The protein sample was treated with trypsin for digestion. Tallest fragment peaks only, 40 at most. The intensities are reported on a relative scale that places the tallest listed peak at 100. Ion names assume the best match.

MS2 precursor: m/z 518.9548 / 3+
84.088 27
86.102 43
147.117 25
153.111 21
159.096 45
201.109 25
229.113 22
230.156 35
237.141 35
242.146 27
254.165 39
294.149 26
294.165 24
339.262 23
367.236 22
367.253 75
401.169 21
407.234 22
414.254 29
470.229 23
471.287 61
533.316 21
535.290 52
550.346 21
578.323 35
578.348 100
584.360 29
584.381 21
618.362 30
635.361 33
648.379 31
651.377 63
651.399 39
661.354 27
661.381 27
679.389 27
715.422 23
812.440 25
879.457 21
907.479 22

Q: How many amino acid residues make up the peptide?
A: 14 residues long.

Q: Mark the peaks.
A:
  147.117 y1+
  237.141 b2-NH3+
  254.165 b2+
  294.149 y2+
  339.262 a3+
  367.253 b3+
  407.234 y3+
  535.290 y5+
  550.346 a5+
  578.348 b5+
  584.381 y6-CH4SO+
  648.379 y6+
  651.377 y12++
  651.399 a6+
  661.381 b6-H2O+
  679.389 b6+
  715.422 y7-CH4SO+
  907.479 b8+

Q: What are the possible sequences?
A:
  RPIPNTPMLGALM(ox)K, probability 0.99

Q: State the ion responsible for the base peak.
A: m/z: 578.348 | Ion: b5+ | Description: the first 5 residues (RPIPN), charge 1+

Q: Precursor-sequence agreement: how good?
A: m/z (calc) = 518.9547; error = +0.2 ppm.

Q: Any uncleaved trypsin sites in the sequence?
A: There are none.